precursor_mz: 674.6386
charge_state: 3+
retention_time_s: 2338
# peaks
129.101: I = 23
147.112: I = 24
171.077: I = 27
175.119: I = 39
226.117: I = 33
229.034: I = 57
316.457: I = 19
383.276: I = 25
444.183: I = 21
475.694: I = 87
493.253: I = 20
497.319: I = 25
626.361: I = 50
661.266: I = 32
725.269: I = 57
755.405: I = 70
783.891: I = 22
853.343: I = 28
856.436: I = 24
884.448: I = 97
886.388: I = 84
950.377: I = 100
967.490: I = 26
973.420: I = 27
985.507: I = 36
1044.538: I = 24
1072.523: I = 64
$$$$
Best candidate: RILNEEETSPQC[Carbamidomethyl]QM[Oxidation]DR (confident, 99%)
Calculated monoisotopic mass: 2020.8942 Da | Error: -0.1 ppm | Share of listed intensity explained: 70% | Cleavages seen: 9 of 15 | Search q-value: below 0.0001 | Precursor neutral mass: 2020.894 Da | Order not fixed by the main ion series: R1-L3, P10-Q11, C12-D15
Identified fragments: {"950.377": "y7", "884.448": "b7", "475.694": "y7(2+)", "886.388": "y7-CH4SO", "755.405": "b6", "1072.523": "b9", "725.269": "y5", "626.361": "b5", "175.119": "y1", "226.117": "PQ internal", "973.420": "y8-CH4SO", "967.490": "b8-H2O", "383.276": "b3", "497.319": "b4", "493.253": "b8(2+)"}

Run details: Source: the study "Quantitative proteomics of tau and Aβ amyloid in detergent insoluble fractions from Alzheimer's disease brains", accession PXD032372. The origin of the sample is Homo sapiens. Sample conditions: material: frontal cortex; clinical group: Alzheimer's disease. The protein sample was treated with trypsin for digestion. Instrument: Orbitrap Eclipse; fragmentation: HCD.